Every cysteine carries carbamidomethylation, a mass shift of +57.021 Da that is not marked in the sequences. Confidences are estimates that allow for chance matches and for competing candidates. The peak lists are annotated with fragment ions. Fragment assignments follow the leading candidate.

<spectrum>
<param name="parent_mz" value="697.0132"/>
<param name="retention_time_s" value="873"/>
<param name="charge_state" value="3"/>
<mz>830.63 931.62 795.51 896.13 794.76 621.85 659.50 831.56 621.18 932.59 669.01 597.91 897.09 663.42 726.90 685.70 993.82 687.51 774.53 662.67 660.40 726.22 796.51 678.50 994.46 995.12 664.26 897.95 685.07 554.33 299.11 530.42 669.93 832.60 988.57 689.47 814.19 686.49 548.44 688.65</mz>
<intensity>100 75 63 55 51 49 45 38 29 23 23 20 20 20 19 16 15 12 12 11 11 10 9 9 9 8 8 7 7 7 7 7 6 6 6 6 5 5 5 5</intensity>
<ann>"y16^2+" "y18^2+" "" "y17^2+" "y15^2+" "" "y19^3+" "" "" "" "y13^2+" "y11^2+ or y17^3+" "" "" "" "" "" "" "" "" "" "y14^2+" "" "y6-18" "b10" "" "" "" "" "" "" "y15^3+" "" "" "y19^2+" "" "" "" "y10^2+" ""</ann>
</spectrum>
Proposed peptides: {"LNAMAHDAAVAGRDVTSFSR": "fairly high"}
Molecular formula: C87H141N29O29S | Calculated mass: 2088.0171 Da | Mass error: +0.3 ppm | Matched intensity: 49% | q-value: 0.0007 | Observed mass: 2088.018 Da | Order not fixed by the main ion series: A8-V10, A11-R20

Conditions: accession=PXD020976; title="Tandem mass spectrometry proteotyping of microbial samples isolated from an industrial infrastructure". Microbial isolates from water of two industrial radionuclide storage pools were cultured and identified by tandem mass spectrometry proteotyping (phylopeptidomics). Each isolate proteome was analysed to determine its taxonomy, with no experimental comparison between conditions. Protein digestion was performed with trypsin. The mass spectrometer was LTQ Orbitrap. Fragment m/z values are accurate only to about 0.5.